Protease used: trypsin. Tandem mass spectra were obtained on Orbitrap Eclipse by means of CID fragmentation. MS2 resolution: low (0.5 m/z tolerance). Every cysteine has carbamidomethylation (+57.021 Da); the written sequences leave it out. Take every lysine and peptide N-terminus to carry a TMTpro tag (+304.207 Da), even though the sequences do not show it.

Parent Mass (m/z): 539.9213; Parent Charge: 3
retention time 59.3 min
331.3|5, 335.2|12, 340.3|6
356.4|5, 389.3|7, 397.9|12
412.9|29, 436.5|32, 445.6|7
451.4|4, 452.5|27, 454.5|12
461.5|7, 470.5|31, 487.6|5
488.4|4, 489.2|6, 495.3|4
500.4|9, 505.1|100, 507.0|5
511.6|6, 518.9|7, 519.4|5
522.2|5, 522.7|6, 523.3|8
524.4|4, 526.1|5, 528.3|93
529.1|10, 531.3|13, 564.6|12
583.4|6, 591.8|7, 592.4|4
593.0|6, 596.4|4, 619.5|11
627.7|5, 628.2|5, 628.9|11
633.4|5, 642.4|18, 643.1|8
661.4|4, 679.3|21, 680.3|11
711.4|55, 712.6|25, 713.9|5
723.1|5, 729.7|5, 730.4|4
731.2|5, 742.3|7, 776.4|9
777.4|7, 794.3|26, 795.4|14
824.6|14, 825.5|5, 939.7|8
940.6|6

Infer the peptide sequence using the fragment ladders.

Neutral mass 1616.742 Da (precursor m/z 539.9213, 3+).

y ions read from the C-terminal end; the starting point is water plus a proton (19.018):
y2 335.2: +316.2 = a gap that fits C(+57.02) + R (order open)
y3 436.5: +101.3 = T
y4 564.6: +128.1 = Q
y5 679.3: +114.7 = D
y6 794.3: +115.0 = D
MH+ - last y ion: 823.4 = a gap that fits K(+304.21) + S, after taking off the terminal +304.21 (order open)

b ladder from the N-terminus, baseline proton = 1.007:
b1 452.5: +451.5 = F with the terminal +304.21
b3 596.4: +143.9 = a gap that fits G + S (order open)
b4 711.4: +115.0 = D
b5 824.6: +113.2 = L/I
b6 939.7: +115.1 = D

These steps get as far as F[143.9 Da]DLDDQT[316.2 Da], leaving the gaps open. Each L may be isoleucine.

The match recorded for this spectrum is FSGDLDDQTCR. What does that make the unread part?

143.9 Da is SG, whose residues add up to 144.053.
316.2 Da is C[Carbamidomethyl]R, whose residues add up to 316.132.
Whole peptide: calculated 1616.743 Da, measured 1616.742.

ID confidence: near certain
Interpreted peaks: y2 = 335.2, y3 = 436.5, y4 = 564.6, y5 = 679.3, y5^2 = 340.3, y6 = 794.3, y6^2 = 397.9, y7^2 = 454.5, b1 = 452.5, b3 = 596.4, b4 = 711.4, b5 = 824.6, b5^2 = 412.9, b6 = 939.7, b6^2 = 470.5, b9^2 = 642.4, y9-H2O^2 = 531.3, y5 M+1 = 680.3, b4 M+1 = 712.6, y6 M+1 = 795.4, b5 M+1 = 825.5, b6 M+1 = 940.6